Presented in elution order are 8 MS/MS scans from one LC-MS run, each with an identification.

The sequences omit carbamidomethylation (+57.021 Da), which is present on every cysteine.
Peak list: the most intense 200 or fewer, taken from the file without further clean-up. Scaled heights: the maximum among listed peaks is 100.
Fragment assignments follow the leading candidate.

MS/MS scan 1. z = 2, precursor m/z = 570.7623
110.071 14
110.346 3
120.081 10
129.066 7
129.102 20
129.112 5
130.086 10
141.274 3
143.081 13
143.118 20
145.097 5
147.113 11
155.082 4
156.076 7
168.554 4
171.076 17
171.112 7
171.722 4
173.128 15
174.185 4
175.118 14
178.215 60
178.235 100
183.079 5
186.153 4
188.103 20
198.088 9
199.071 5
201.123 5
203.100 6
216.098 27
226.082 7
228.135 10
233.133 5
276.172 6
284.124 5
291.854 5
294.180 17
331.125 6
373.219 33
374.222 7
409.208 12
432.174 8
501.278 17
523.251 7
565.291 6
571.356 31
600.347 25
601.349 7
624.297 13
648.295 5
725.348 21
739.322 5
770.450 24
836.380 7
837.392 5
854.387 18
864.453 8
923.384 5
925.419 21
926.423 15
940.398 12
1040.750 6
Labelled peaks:
y1 +K	147.113
y2 +F	294.180
y3 +D	409.208
y4 +N	523.251
y5 +T	624.297
y6 +T	725.348
y7 +E	854.387
y8 +A	925.419
b2 +NT	216.098
y1-H2O	129.102
y1-NH3	130.086
y2-H2O	276.172
y7-H2O	836.380
b2-H2O	198.088
b2-NH3	199.071
a2	188.103
internal TND	331.125
internal TTND	432.174
immonium F	120.081
y8 iso1	926.423
Plausible peptides:
- NTAETTNDFK 0.99
Modified residues: none
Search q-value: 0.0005

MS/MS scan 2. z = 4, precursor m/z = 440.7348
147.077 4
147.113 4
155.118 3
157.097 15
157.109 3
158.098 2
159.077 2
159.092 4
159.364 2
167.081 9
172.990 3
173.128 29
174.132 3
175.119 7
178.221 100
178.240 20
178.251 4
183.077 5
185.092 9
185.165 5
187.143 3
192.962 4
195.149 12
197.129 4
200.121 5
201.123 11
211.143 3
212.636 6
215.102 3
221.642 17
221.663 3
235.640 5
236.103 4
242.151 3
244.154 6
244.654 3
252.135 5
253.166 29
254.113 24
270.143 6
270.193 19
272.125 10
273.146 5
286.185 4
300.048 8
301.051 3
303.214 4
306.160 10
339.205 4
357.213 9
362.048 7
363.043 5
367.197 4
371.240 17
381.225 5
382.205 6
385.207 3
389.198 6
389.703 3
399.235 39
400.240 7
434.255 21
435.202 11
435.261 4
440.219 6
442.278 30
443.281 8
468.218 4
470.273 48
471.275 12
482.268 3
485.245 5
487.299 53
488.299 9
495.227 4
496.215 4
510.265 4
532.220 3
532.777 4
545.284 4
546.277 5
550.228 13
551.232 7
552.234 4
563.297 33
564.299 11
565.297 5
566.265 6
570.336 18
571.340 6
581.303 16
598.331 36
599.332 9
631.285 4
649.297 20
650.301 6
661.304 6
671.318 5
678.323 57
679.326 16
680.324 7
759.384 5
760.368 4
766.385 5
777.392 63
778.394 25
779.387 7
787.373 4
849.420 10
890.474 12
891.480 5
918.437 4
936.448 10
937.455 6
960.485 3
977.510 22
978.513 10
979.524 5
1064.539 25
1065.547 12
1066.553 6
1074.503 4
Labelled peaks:
y1 +K	147.113
y2 +R	303.214
y3 +M	434.255
y4 +E	563.297
y5 +D	678.323
y6 +V	777.392
y6++	389.198
y7 +I	890.474
y8 +S	977.510
y9 +S	1064.539
y9++	532.777
y10++ +P	581.303
b2 +LR	270.193
b3 +E	399.235
b3++	200.121
b4 +A	470.273
b4++	235.640
b5 +Q	598.331
y2-NH3	286.185
y4-H2O	545.284
y4-H2O++	273.146
y5-NH3	661.304
y6-H2O	759.384
y6-NH3	760.368
y8-NH3	960.485
b2-NH3	253.166
b3-H2O	381.225
b3-NH3	382.205
a3	371.240
a4	442.278
a5	570.336
internal PS-CO	157.097
internal PS-H2O	167.081
internal SI-CO	173.128
internal PS	185.092
internal SI	201.123
internal VD	215.102
internal PSS-H2O	254.113
internal PSS	272.125
internal PSSI	385.207
internal REAQ	485.245
internal DEMR	532.220
internal SI-CO iso1	174.132
y6++ iso1	389.703
b3 iso1	400.240
y3 iso1	435.261
a4 iso1	443.281
b4 iso1	471.275
y4 iso1	564.299
y4 iso2	565.297
a5 iso1	571.340
b5 iso1	599.332
y5 iso1	679.326
y5 iso2	680.324
y6 iso1	778.394
y7 iso1	891.480
y8 iso1	978.513
y8 iso2	979.524
y9 iso1	1065.547
y9 iso2	1066.553
Plausible peptides:
- LREAQPSSIVDEMRK as its M+1 isotope 0.99
Modified residues: none
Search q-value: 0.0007

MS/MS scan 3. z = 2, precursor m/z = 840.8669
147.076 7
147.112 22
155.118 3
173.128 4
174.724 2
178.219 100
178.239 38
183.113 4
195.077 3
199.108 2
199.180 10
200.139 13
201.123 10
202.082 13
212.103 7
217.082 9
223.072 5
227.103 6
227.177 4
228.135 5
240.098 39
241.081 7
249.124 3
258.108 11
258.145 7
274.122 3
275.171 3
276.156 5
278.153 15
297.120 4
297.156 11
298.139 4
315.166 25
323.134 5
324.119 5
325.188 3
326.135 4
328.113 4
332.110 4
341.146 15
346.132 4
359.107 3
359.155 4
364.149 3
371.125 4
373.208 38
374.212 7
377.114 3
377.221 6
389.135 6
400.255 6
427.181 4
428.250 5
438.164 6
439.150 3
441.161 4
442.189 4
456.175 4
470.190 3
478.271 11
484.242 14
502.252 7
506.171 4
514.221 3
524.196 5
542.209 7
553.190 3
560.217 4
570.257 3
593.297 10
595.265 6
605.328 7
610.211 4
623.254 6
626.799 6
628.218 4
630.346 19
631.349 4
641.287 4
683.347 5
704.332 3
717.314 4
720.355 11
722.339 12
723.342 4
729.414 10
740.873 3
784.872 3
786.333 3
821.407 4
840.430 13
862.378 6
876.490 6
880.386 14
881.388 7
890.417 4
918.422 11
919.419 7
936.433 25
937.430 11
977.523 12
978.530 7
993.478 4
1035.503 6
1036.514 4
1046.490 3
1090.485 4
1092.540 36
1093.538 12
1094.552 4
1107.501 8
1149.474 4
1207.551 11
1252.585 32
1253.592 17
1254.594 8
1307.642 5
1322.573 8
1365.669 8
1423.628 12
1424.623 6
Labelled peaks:
y1 +K	147.112
y2 +M	278.153
y3 +V	377.221
y4 +T	478.271
y5 +D	593.297
y6 +E	722.339
y7 +V	821.407
y8 +S[Formyl]	936.433
y9 +V	1035.503
y11 +DG	1207.551
y12 +D	1322.573
y13 +T	1423.628
b2 +EQ	258.108
b3 +T	359.155
y6-H2O	704.332
y8-H2O	918.422
b2-H2O	240.098
b2-NH3	241.081
b3-H2O	341.146
b4-H2O	456.175
b6-H2O	628.218
internal TDD	332.110
y6 iso1	723.342
y8-H2O iso1	919.419
y8 iso1	937.430
y9 iso1	1036.514
y13 iso1	1424.623
Plausible peptides:
- EQTDDGVS[Formyl]VEDTVMK 0.90
Modified residues: formylation on S8
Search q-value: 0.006

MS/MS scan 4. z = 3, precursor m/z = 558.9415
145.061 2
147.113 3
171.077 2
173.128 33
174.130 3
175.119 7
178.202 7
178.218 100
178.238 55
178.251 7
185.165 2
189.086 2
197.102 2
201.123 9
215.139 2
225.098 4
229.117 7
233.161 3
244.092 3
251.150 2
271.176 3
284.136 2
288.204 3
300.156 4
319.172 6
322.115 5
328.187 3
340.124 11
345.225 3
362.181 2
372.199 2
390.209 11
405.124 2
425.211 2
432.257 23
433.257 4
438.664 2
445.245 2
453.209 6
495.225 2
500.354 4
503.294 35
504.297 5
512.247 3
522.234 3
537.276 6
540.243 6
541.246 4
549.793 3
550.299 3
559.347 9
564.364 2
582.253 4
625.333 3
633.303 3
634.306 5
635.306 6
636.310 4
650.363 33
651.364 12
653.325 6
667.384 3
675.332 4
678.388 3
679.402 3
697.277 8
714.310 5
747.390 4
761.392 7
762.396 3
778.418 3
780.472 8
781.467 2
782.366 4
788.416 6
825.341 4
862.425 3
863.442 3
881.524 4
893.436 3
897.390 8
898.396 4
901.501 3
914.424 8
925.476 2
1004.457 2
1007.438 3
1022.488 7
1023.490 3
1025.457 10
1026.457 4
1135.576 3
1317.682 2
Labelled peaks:
y2 +RL	288.204
y3 +G	345.225
y4 +S	432.257
y5 +A	503.294
y6 +F	650.363
y7 +Q	778.418
y8 +D	893.436
y9 +E	1022.488
y10 +I	1135.576
b2 +SL	201.123
b5 +DSH	540.243
b6 +I	653.325
b7 +E	782.366
b8 +D	897.390
b9 +Q	1025.457
y2-NH3	271.176
y7-NH3	761.392
b5-H2O	522.234
b6-H2O	635.306
b9-H2O	1007.438
a2	173.128
a5	512.247
a6	625.333
internal DSH-H2O	322.115
internal DSH	340.124
internal ASGR	372.199
internal LDSH	453.209
a2 iso1	174.130
y4 iso1	433.257
y5 iso1	504.297
b5 iso1	541.246
b6-H2O iso1	636.310
y6 iso1	651.364
y7-NH3 iso1	762.396
b8 iso1	898.396
y9 iso1	1023.490
b9 iso1	1026.457
Plausible peptides:
- SLDSHIEDQFASGRL 0.98
Modified residues: none
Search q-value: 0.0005

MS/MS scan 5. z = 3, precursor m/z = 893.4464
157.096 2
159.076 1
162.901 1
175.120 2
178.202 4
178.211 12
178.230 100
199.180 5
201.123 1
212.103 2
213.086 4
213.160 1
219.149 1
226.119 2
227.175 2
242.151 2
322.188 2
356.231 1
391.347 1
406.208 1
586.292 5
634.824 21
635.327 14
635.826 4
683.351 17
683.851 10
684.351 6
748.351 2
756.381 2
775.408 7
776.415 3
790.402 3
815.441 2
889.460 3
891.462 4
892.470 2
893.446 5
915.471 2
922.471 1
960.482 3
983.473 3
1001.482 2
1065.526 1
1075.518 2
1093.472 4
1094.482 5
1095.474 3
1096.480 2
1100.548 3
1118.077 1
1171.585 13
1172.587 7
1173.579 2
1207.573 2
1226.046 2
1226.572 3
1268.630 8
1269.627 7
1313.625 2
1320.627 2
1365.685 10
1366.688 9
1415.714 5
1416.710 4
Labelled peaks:
y1 +R	175.120
y2 +F	322.188
y3++ +E	226.119
y6 +PNL	775.408
y7 +N	889.460
y8 +A	960.482
y10 +PN	1171.585
y11 +P	1268.630
y11++	634.824
y12 +P	1365.685
y12++	683.351
b6	586.292
b8 +GL	756.381
b11 +SAS	1001.482
b12 +V	1100.548
b11-H2O	983.473
a2	159.076
internal AGKV	356.231
internal PPPN	406.208
y11++ iso1	635.327
y11++ iso2	635.826
y12++ iso1	683.851
y12++ iso2	684.351
y6 iso1	776.415
y10 iso1	1172.587
y11 iso1	1269.627
y12 iso1	1366.688
Plausible peptides:
- DAGKVN[Deamidated]GLSASVPDPPPNANPNLEFR as its M+1 isotope 0.90
Modified residues: deamidation on N6

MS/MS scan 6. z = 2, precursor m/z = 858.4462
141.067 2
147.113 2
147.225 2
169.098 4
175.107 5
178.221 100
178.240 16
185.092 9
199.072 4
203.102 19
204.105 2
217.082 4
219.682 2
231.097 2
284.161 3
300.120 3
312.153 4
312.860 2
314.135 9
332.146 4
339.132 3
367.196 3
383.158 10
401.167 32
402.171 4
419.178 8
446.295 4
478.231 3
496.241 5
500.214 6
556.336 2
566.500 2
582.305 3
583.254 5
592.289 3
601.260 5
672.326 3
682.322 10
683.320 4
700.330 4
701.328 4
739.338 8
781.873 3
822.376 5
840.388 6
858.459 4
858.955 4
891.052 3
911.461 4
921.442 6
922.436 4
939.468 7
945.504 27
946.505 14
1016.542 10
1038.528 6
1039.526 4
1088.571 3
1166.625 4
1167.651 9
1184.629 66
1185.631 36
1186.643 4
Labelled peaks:
y1 +K	147.113
y4 +TVV	446.295
y8	945.504
y9 +A	1016.542
y11 +PA	1184.629
b2 +TT	203.102
b3 +E	332.146
b4 +S	419.178
y11-H2O	1166.625
b2-H2O	185.092
b3-H2O	314.135
b4-H2O	401.167
a2	175.107
internal PA	169.098
internal ES-H2O	199.072
internal ES	217.082
internal TE	231.097
internal PSWE	500.214
internal PSWET	601.260
internal PSWETV	700.330
b2 iso1	204.105
b4-H2O iso1	402.171
y8 iso1	946.505
y11 iso1	1185.631
y11 iso2	1186.643
Plausible peptides:
- TTESIPAAPSWETVVK 0.99
Modified residues: none
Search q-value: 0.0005

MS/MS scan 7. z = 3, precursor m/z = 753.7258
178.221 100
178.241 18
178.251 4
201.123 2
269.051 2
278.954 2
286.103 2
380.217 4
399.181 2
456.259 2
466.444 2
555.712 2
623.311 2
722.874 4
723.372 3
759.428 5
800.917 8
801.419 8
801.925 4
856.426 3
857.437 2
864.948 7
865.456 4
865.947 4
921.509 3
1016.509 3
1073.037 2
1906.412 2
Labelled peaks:
y4	456.259
y6 +FR	759.428
y6++	380.217
y12++	722.874
y14++ +GV	800.917
y15++ +Q	864.948
y19++	1073.037
y15-NH3++	856.426
a2	201.123
y12++ iso1	723.372
y14++ iso1	801.419
y14++ iso2	801.925
y15++ iso1	865.456
Plausible peptides:
- IDSTLQGVLSCLPDFRPSPR as its M+1 isotope 0.90
Modified residues: only the fixed ones
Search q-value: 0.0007

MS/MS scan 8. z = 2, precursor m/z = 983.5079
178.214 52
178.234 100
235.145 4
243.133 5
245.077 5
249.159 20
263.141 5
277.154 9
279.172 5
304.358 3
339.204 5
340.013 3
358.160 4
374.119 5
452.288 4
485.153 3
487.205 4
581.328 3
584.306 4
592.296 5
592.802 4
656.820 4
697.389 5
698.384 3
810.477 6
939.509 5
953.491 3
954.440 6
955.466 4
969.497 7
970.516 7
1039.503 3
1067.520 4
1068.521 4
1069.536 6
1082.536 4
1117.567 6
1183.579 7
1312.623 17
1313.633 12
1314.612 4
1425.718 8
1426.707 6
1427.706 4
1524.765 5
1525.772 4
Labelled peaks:
y2 +LF	279.172
b5	584.306
b6 +L	697.389
b7 +L	810.477
b8 +E	939.509
b10 +ED	1183.579
b10++	592.296
b11 +E	1312.623
b11++	656.820
b12 +L	1425.718
b13 +V	1524.765
b10++ iso1	592.802
b11 iso1	1313.633
b13 iso1	1525.772
Plausible peptides:
- TEKPQLLEEDELVYLF 0.99
Modified residues: none
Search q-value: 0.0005

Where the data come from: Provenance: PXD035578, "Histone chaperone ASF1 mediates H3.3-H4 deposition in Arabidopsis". Sampled organism(s): Arabidopsis thaliana. The study asks whether the Arabidopsis histone chaperone ASF1 works with the HIRA (H3.3) or CAF-1 (H3.1) deposition pathway. Immunoprecipitation-mass spectrometry of tagged ASF1A and ASF1B from inflorescences identified interacting proteins, alongside genetic, chromatin and transcriptomic analyses of asf1 mutants. Co-immunoprecipitation of epitope-tagged ASF1 from young inflorescences; urea digestion with Lys-C and trypsin; C18 desalting; 140 min nano-LC gradient on an in-house ReproSil C18 column; Orbitrap Fusion/Lumos MS/MS. Sample conditions: strain: Col-0; method: IP-MS, 140 min gradient, Orbitrap. Peptides were produced with trypsin as the protease. Acquired with HCD fragmentation.